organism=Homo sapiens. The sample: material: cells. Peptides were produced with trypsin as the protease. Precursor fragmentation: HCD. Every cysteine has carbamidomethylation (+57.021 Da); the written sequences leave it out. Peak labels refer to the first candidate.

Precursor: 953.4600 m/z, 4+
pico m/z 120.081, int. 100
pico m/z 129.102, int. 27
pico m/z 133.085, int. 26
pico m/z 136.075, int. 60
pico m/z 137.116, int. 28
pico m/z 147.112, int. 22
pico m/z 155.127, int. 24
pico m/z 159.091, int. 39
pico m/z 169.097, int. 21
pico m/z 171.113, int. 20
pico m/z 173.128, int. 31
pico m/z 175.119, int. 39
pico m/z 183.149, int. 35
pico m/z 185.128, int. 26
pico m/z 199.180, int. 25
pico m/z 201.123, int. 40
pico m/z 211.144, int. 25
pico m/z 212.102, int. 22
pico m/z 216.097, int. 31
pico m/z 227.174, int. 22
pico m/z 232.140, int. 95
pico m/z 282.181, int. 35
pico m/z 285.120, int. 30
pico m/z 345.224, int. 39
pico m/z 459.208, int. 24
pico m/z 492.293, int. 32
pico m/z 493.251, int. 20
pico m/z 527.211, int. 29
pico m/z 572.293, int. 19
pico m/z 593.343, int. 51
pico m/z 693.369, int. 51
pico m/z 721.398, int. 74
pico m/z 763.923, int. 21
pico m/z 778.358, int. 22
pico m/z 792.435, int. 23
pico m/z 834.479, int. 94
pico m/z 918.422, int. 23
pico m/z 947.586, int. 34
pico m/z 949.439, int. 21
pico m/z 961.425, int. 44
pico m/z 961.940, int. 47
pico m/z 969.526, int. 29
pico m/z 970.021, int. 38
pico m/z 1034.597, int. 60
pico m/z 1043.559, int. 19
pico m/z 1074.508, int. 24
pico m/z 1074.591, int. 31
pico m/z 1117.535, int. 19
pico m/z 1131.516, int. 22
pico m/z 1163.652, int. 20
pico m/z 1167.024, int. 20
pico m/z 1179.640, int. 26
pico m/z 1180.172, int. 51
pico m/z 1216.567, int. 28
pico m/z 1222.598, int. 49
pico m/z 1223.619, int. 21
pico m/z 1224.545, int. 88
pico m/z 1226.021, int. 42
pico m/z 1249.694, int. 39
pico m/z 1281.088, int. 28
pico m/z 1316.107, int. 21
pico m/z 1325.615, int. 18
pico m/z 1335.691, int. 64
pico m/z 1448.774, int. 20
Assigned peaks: immonium F = 120.08, y2 = 232.14, y7 = 834.48, b22 2+ = 1224.55, y6 = 721.40, immonium Y = 136.08, y9 = 1034.60, y5 = 593.34, b17 2+ = 961.43, int. IS = 201.12, y11 = 1249.69, y3 = 345.22, y1 = 175.12, y8 = 947.59, y4 = 492.29, int. SQ = 216.10, int. IS-CO = 173.13, int. PENAD = 527.21, b23 2+ = 1281.09, int. LL-CO = 199.18, b20 2+ = 1131.52, int. LL = 227.17, b21 3+ = 778.36, b24-NH3 2+ = 1316.11, int. IG = 171.11, b21 2+ = 1167.02
Suggested sequence: MGPHFYGFGSQLLHFDSPENADISQSLLQTFIGR selected as M+1
Certainty: 0.70
Alternative assignments: MGPHFYGFGSQLLHFDSPENADISQ(deam)SLLQTFIGR, 0.20
Taxon: Homo sapiens
Neutral mass: 3809.811 Da (M+1 peak)